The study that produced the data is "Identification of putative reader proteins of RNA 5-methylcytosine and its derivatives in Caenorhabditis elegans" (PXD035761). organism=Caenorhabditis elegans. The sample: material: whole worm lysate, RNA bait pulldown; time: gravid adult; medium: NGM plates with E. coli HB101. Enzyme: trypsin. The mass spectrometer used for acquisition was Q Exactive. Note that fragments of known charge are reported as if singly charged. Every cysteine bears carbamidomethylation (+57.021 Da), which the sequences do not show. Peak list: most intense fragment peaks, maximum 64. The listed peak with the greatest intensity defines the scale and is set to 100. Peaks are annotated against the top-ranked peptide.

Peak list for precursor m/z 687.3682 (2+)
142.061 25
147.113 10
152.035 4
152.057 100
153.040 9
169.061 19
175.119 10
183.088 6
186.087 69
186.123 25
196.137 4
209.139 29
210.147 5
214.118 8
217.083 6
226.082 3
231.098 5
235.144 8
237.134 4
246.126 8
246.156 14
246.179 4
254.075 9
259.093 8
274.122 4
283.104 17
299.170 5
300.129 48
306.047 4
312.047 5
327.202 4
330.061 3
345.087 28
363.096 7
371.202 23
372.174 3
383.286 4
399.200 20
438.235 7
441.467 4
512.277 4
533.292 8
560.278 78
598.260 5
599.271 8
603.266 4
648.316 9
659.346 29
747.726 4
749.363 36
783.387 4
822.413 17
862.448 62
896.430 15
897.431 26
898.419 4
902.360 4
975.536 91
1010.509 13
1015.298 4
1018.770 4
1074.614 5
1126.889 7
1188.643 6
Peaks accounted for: y1 147.113, y2 246.179, y5 533.292, y6 648.316, y7 749.363, y8 862.448, y9 975.536, y10 1074.614, y11 1188.643, b2 186.087, b3 300.129, b4 399.200, b5 512.277, b2-17 169.061, b3-17 283.104, a4 371.202, internal-NVL 327.202
Call: GQNVLLTDSAEVK, probability 0.99
Mods: none | Molecular formula: C58H100N16O22 | Theoretical neutral mass: 1372.7198 Da | Share of listed intensity explained: 42% | Cleavages seen: 9 of 12 | Organism: Caenorhabditis elegans | Precursor neutral mass: 1372.722 Da